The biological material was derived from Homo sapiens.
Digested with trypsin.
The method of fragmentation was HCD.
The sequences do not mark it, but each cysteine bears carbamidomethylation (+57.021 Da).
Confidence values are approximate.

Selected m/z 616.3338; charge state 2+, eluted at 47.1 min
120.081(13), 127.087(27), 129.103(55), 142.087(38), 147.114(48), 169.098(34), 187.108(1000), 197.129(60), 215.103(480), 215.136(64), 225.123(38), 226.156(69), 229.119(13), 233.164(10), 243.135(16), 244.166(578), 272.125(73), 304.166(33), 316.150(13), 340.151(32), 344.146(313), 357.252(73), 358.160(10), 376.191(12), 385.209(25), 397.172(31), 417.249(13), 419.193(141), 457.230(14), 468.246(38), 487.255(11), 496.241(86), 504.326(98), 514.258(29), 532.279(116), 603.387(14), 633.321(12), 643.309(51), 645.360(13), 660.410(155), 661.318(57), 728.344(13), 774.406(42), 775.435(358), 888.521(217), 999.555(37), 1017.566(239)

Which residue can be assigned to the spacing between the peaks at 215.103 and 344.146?
A residue mass of 129.043, that of glutamate (E), matches the observed gap of 129.043.

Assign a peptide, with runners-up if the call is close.
DVEIN[Deamidated]GVFIPK (confident)

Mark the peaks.
147.114 is y1, 244.166 is y2, 357.252 is y3, 504.326 is y4, 603.387 is y5, 660.410 is y6, 775.435 is y7, 888.521 is y8, 1017.566 is y9, 215.103 is b2, 344.146 is b3, 457.230 is b4, 728.344 is b7, 129.103 is y1-H2O, 226.156 is y2-H2O, 999.555 is y9-H2O, 187.108 is a2, 316.150 is a3, 225.123 is internal EI-H2O, 229.119 is internal VE, 243.135 is internal EI, 272.125 is internal N[Deamidated]GV, 304.166 is internal GVF, 340.151 is internal EIN[Deamidated]-H2O, 358.160 is internal EIN[Deamidated], 385.209 is internal IN[Deamidated]GV, 417.249 is internal GVFI, 419.193 is internal N[Deamidated]GVF, 120.081 is immonium F

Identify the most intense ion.
Assignment for m/z 187.108: a2, i.e. the first 2 residues (DV), charge 1+, minus CO.

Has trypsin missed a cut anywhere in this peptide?
There are none.

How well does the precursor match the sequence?
m/z calculated: 616.3321. Resulting error: +2.8 ppm.

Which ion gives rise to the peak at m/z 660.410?
At m/z 660.410: y6, corresponding to the last 6 residues (GVFIPK), charge 1+.